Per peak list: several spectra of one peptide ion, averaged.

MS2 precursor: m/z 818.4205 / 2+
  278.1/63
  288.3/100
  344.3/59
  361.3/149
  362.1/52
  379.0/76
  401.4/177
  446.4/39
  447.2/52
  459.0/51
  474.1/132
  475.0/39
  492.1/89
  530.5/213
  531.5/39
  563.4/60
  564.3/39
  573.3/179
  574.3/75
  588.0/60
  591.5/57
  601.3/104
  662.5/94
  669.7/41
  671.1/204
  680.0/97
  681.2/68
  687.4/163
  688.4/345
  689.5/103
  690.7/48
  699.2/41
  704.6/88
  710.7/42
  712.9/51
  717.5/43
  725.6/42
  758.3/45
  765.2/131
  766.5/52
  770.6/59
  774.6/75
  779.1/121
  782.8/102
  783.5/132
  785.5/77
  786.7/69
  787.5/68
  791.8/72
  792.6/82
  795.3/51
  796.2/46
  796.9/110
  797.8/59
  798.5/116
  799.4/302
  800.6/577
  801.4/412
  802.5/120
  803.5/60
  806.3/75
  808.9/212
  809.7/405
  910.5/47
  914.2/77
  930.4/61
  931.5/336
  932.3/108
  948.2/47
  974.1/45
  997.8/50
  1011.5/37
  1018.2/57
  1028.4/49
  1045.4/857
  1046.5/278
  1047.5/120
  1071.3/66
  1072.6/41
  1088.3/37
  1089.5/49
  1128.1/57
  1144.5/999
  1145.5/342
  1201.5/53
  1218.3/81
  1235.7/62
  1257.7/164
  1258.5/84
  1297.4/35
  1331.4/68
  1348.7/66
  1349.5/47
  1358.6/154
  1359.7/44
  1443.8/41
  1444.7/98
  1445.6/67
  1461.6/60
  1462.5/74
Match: YNTIVNNESAEIIR (almost certain)
Mods: none
Chemical formula: C70H114N20O25
Monoisotopic mass: 1634.8264 Da
Protein: Glutathione S-transferase omega-like 2 (gto2, O94524)
Protein positions: 126-139
Order not shown by the fragments: Y1-N2, N7-E8
Peak assignments: b2 (278.1), y2 (288.3), b3-H2O (361.3), y3 (401.4), b4-H2O (474.1), b4-H2O isotope (475.0), b4 (492.1), y4 (530.5), y4 isotope (531.5), a5 (563.4), b5-H2O (573.3), b5 (591.5), y5 (601.3), y12++ (680.0), b6-H2O (687.4), y6 (688.4), y6 isotope (689.5), prec-H2O++ (809.7), b8-H2O (930.4), y8 (931.5), y9 (1045.4), y9 isotope (1046.5), b10-NH3 (1089.5), y10 (1144.5), y10 isotope (1145.5), b11 (1235.7), y11 (1257.7), y11 isotope (1258.5), b12 (1348.7), b12 isotope (1349.5), y12 (1358.6), y12 isotope (1359.7), b13-H2O (1443.8), b13-NH3 (1444.7), b13-NH3 isotope (1445.6), b13 (1461.6)

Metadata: This sample is of Schizosaccharomyces pombe origin. Fragmentation was done with CID. Fragment m/z values are accurate only to about 0.5.